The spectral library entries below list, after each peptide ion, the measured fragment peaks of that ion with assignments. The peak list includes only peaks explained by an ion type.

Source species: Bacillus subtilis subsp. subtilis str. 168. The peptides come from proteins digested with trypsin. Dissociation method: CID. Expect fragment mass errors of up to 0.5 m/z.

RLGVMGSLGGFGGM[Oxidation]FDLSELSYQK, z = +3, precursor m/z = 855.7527
* 1229.6;0.33 <y10>
* 1210.1;0.36 <b23(2+)>
* 1201.3;0.21 <b23-H2O(2+)>
* 1189.7;0.20 <b13>
* 1132.7;0.23 <b12>
* 1082.7;0.50 <y9>
* 1075.7;0.29 <b11>
* 1064.8;0.54 <b21(2+)>
* 1021.2;1.00 <b20(2+)>
* 1012.1;0.36 <b20-H2O(2+)>
* 967.6;0.40 <y8>
* 964.7;0.38 <b19(2+)>
* 933.3;0.17 <y17(2+)>
* 928.6;0.27 <b10>
* 900.0;0.24 <b18(2+)>
* 876.6;0.28 <y16(2+)>
* 843.5;0.24 <a9>
* 819.5;0.35 <y14(2+)>
* 814.6;0.26 <b8>
* 800.1;0.43 <b16(2+)>
* 767.5;0.48 <y6>
* 742.4;0.22 <b15(2+)>
* 717.5;0.62 <y12(2+)>
* 701.4;0.17 <b7>
* 689.1;0.17 <y11(2+)>
* 668.8;0.25 <b14(2+)>
* 638.3;0.44 <y5>
* 595.7;0.20 <b13(2+)>
* 525.3;0.54 <y4>
* 438.3;0.23 <y3>
Certainty: 98%